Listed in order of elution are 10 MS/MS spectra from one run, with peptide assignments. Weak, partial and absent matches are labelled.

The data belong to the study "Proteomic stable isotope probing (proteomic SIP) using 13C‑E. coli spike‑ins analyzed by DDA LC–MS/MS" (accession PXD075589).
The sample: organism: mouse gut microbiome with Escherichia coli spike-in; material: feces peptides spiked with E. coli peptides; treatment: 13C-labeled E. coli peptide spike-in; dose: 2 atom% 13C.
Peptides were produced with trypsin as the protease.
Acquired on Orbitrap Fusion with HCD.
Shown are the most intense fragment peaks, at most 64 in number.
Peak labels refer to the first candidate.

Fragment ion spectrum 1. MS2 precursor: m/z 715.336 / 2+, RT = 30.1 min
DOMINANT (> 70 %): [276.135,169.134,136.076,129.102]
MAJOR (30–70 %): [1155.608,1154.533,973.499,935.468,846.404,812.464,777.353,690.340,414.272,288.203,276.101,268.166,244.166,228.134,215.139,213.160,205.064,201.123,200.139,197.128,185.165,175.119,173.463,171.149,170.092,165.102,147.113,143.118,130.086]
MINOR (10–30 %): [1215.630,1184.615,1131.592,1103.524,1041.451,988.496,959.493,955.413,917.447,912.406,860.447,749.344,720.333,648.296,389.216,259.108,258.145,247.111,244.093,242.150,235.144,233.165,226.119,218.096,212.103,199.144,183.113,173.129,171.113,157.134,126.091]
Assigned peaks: 147.113 = y(1); 648.296 = y(6); 749.344 = y(7); 912.406 = y(8); 1154.533 = y(10); 276.135 = b(2); 389.216 = b(3); 1041.451 = b(9); 129.102 = y(1)-H2O; 130.086 = y(1)-NH3; 258.145 = y(2)-NH3; 259.108 = b(2)-NH3; 136.076 = Imm-Y
ID: FQLEYTGSDNQK
Reliability: 95%

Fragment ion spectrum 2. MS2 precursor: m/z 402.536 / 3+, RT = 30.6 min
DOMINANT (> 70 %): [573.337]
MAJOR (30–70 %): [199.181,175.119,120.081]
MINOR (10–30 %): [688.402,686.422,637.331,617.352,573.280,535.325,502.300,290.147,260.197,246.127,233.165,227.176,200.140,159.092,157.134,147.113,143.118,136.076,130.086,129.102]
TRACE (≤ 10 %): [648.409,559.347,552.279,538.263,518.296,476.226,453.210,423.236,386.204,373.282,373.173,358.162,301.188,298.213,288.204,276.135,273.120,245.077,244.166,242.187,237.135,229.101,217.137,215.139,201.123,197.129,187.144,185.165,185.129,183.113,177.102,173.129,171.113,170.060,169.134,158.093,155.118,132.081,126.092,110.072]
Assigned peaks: 175.119 = y(1); 290.147 = y(2); 476.226 = y(3); 573.280 = y(4); 518.296 = b(4); 158.093 = y(1)-NH3; 273.120 = y(2)-NH3; 233.165 = a(2); 373.173 = int(KED); 120.081 = Imm-F; 159.092 = Imm-W
ID: FLKEDPWDR
Reliability: 99%

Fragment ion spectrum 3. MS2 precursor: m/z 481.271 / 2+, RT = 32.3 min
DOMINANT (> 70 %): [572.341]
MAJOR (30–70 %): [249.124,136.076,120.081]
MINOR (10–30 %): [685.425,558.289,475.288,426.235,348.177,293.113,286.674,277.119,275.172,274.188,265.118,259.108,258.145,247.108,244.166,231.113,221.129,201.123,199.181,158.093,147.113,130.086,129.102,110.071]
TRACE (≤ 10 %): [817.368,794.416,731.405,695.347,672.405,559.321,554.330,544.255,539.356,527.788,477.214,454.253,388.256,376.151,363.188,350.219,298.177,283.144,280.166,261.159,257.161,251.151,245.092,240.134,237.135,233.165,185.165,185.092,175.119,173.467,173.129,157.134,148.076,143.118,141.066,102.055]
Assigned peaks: 147.113 = y(1); 275.172 = y(2); 388.256 = y(3); 475.288 = y(4); 572.341 = y(5); 286.674 = y(5)++; 685.425 = y(6); 277.119 = b(2); 129.102 = y(1)-H2O; 130.086 = y(1)-NH3; 257.161 = y(2)-H2O; 258.145 = y(2)-NH3; 554.330 = y(5)-H2O; 259.108 = b(2)-H2O; 102.055 = a(1); 249.124 = a(2); 173.129 = int(SI-CO); 185.092 = int(PS); 201.123 = int(SI); 233.165 = int(FI-CO); 261.159 = int(FI); 280.166 = int(IPS-H2O); 298.177 = int(IPS); 426.235 = int(PSIQ); 120.081 = Imm-F
ID: EFIPSIQK
Reliability: 95%

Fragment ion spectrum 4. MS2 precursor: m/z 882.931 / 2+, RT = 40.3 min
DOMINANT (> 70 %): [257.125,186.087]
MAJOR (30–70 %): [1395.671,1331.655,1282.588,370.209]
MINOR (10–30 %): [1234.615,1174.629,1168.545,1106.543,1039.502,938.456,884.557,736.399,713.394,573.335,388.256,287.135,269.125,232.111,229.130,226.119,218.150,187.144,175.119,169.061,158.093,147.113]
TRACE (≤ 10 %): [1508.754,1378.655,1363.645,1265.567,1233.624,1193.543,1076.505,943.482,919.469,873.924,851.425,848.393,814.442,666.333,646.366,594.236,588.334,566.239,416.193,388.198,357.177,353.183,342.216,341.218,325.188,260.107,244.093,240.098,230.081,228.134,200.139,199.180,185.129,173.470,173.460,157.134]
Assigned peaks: 175.119 = y(1); 713.394 = y(6); 814.442 = y(7); 943.482 = y(8); 1106.543 = y(9); 1234.615 = y(10); 1331.655 = y(11); 666.333 = y(11)++; 186.087 = b(2); 287.135 = b(3); 169.061 = b(2)-NH3; 269.125 = b(3)-H2O; 416.193 = b(4)-H2O; 158.093 = a(2); 873.924 = parent-H2O++
ID: QGTFPQYETPQAIER
Reliability: 99%
Probable co-eluting peptide: NAAIINETSDYGQGLAK (2+, m/z 882.94): 147.113 = y(1); 218.150 = y(2); 257.125 = b(3); 370.209 = b(4); 388.256 = y(4); 573.335 = y(6); 736.399 = y(7); 851.425 = y(8); 938.456 = y(9); 1039.502 = y(10); 1168.545 = y(11); 1282.588 = y(12); 1395.671 = y(13); 1508.754 = y(14)

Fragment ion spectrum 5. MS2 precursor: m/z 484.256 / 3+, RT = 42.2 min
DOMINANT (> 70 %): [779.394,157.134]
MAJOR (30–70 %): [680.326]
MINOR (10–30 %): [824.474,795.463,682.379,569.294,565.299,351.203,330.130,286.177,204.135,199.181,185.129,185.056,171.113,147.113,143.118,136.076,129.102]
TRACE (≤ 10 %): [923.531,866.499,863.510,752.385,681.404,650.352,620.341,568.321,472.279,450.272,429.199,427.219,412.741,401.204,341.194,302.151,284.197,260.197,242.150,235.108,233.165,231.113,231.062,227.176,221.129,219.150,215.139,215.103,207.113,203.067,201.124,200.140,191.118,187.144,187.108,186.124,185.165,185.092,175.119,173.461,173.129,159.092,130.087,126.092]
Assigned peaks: 147.113 = y(1); 204.135 = y(2); 341.194 = y(3); 568.321 = y(5); 681.404 = y(6); 923.531 = y(8); 231.062 = b(2); 129.102 = y(1)-H2O; 130.087 = y(1)-NH3; 186.124 = y(2)-H2O; 187.108 = y(2)-NH3; 203.067 = a(2)
ID: DDPSIEIINIHGK
Reliability: 90%

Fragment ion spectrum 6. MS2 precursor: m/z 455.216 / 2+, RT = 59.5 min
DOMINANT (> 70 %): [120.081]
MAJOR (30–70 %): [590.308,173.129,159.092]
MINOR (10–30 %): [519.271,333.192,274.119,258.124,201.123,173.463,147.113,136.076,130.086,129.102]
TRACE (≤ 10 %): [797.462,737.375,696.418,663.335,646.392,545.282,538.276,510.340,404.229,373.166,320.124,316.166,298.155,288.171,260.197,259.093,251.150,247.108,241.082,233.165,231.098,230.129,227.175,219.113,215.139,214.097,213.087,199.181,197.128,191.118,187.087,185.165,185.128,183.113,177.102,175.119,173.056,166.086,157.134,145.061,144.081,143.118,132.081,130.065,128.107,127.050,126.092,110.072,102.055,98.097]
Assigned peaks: 147.113 = y(1); 333.192 = y(2); 519.271 = y(3); 590.308 = y(4); 737.375 = y(5); 173.056 = b(2); 320.124 = b(3); 129.102 = y(1)-H2O; 130.086 = y(1)-NH3; 316.166 = y(2)-NH3; 145.061 = a(2); 191.118 = int(FA-CO); 219.113 = int(FA); 230.129 = int(AW-CO); 258.124 = int(AW); 373.166 = int(WW); 120.081 = Imm-F; 159.092 = Imm-W
ID: DGFAWWK
Reliability: 85%

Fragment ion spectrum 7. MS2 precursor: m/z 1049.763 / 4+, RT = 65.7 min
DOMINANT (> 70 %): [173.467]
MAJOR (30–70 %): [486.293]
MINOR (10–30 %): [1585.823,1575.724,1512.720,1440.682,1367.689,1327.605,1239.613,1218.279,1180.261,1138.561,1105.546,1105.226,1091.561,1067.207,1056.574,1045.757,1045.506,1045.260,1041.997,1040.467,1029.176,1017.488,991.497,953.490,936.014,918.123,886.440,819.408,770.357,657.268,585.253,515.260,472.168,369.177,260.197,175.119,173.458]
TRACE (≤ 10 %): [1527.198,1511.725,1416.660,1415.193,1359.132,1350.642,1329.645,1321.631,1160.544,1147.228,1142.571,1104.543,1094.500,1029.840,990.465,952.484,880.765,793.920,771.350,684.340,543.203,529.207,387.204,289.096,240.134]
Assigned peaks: no ion series assigned
ID: unidentified

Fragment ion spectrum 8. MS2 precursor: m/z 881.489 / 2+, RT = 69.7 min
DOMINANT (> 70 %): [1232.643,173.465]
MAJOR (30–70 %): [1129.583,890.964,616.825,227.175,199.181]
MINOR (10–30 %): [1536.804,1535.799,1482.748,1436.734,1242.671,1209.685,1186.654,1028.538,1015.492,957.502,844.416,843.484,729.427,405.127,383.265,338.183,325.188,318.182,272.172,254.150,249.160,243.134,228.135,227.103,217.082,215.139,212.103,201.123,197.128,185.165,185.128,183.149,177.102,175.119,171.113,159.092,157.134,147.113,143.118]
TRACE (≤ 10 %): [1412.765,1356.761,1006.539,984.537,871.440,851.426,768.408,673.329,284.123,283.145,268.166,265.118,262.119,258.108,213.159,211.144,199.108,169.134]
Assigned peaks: 175.119 = y(1); 843.484 = y(7); 1006.539 = y(8); 1232.643 = y(10); 616.825 = y(10)++; 1436.734 = y(12); 1535.799 = y(13); 768.408 = y(13)++; 227.175 = b(2); 383.265 = b(4); 199.181 = a(2); 1536.804 = y(13) M+1
ID: LIVGFPEYGHTFILR
Reliability: 99%

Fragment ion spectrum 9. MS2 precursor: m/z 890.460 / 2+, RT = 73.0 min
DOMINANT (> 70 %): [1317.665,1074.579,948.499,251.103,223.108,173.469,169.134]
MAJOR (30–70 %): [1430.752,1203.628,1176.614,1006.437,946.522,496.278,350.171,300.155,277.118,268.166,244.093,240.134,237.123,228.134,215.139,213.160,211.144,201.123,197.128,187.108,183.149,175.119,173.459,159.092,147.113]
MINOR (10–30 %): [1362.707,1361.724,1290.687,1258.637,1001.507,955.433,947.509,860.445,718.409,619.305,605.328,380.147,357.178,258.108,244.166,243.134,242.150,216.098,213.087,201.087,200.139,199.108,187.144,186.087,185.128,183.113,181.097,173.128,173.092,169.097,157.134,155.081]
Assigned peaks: 175.119 = y(1); 605.328 = y(5); 718.409 = y(6); 946.522 = y(8); 1074.579 = y(10); 1203.628 = y(11); 1317.665 = y(12); 1430.752 = y(13); 251.103 = b(2); 350.171 = b(3); 1258.637 = b(12)-H2O; 223.108 = a(2); 258.108 = int(EGA); 300.155 = int(AEV); 357.178 = int(LNE)
ID: SYVLNEGAEVLTEISR
Reliability: 99%

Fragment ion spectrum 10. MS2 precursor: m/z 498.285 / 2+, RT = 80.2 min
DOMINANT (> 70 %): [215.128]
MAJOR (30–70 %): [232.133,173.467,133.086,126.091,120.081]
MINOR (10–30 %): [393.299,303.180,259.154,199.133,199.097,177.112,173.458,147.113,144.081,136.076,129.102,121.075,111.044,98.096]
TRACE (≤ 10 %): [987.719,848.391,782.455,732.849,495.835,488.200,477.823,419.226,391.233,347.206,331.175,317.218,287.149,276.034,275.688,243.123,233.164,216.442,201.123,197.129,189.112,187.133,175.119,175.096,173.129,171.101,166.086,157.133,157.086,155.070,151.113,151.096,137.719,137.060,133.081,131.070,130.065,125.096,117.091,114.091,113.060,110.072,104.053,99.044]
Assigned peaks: no ion series assigned
ID: no reliable match